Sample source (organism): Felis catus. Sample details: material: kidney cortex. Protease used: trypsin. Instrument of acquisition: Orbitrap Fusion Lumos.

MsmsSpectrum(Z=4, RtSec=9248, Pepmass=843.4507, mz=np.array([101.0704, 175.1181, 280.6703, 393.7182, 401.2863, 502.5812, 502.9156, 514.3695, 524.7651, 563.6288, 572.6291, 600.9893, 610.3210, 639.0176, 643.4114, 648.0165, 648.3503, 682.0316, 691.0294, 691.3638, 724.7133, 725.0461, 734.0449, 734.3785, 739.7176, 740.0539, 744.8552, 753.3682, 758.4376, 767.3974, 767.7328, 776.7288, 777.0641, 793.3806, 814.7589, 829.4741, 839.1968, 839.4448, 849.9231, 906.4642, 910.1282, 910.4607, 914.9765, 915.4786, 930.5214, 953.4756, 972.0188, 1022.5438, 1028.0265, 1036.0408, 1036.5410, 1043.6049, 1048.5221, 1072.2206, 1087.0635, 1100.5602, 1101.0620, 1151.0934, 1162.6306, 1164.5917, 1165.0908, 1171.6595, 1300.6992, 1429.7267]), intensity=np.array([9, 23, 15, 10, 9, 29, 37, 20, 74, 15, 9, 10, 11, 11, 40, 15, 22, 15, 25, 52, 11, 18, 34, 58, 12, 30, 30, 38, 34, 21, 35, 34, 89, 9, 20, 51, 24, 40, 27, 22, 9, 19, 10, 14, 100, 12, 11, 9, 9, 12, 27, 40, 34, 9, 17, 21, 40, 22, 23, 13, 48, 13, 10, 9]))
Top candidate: [TMT6plex]-SSRPEFDWRDPLLLEEQLTADEILIR, 0.99
Mods: a TMT 6/10/11-plex tag on the N-terminus
Calculated monoisotopic mass: 3369.7772 Da
Error: -1.0 ppm
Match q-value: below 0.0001
Protein match: Glutaryl-CoA dehydrogenase, mitochondrial (GCDH, A0ABI8ARR6)
Protein positions: 43-68
Observed mass: 3369.774 Da
Residues whose order the peaks leave open: S1-R3, P4-E5, F6-D7, W8-D10, P11-L12
Peak annotations: 175.1181 [y1+] | 401.2863 [y3+] | 514.3695 [y4+] | 643.4114 [y5+] | 758.4376 [y6+] | 829.4741 [y7+] | 930.5214 [y8+] | 1043.6049 [y9+] | 1171.6595 [y10+] | 1300.6992 [y11+] | 280.6703 [b3++] | 393.7182 [b5++] | 1048.5221 [b7+] | 524.7651 [b7++] | 753.3682 [b10++] | 502.5812 [b10+++] | 572.6291 [b12+++] | 914.9765 [b13++] | 610.3210 [b13+++] | 648.0165 [b14+++] | 1036.0408 [b15++] | 691.0294 [b15+++] | 1100.5602 [b16++] | 734.0449 [b16+++] | 1164.5917 [b17++] | 776.7288 [b17+++] | 910.1282 [b21+++] | 915.4786 [b6-H2O+] | 744.8552 [b10-NH3++] | 793.3806 [b11-NH3++] | 849.9231 [b12-NH3++] | 906.4642 [b13-NH3++] | 839.1968 [prec-NH3++++] | 101.0704 [imm Q] | 502.9156 [b10+++ isotope] | 648.3503 [b14+++ isotope] | 691.3638 [b15+++ isotope] | 734.3785 [b16+++ isotope] | 777.0641 [b17+++ isotope] | 839.4448 [prec-NH3++++ isotope] | 910.4607 [b21+++ isotope] | 1036.5410 [b15++ isotope] | 1101.0620 [b16++ isotope]